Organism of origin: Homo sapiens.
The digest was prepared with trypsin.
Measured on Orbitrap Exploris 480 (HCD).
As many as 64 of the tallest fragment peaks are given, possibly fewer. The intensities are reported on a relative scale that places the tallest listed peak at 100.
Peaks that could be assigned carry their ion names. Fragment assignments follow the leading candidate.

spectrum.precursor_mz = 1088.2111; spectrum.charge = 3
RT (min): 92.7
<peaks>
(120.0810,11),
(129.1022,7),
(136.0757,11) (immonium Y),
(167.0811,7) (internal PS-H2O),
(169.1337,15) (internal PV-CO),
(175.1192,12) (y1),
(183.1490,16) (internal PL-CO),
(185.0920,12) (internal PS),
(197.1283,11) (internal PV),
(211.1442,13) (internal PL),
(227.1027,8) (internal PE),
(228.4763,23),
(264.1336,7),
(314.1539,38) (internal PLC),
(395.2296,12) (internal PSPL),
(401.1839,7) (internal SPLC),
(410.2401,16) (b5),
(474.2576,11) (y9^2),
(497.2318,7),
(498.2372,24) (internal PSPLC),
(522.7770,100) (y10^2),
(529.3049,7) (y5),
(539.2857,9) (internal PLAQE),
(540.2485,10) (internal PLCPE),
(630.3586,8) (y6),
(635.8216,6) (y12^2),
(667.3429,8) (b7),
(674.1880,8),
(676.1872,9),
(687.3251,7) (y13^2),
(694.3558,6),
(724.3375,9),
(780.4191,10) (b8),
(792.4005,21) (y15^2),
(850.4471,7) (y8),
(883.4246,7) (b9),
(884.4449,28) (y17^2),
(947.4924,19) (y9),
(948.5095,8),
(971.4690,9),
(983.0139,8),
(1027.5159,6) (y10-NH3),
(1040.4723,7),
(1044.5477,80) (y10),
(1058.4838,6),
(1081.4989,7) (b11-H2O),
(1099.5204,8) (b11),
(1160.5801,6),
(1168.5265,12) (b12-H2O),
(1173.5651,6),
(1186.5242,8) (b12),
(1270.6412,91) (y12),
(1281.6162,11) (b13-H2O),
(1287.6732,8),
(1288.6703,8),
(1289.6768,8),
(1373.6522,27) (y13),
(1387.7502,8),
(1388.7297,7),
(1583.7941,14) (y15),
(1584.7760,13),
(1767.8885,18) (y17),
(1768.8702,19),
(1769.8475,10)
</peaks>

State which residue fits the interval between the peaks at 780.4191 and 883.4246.
A residue mass of 103.0092, that of cysteine (C), matches the observed gap of 103.0055.

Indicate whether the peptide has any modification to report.
No modification to report.

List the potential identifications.
1) GAPLAQELCSESIPVPSPLCPEPPGYTGPVTR, 99%

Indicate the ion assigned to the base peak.
The ion y10^2 accounts for m/z 522.7770: the last 10 residues (PPGYTGPVTR), charge 2+.

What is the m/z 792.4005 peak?
What appears at m/z 792.4005 is y15^2, namely the last 15 residues (PLCPEPPGYTGPVTR), charge 2+.

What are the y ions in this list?
y1, y5, y6, y8, y9, y10, y12, y13, y15 and y17.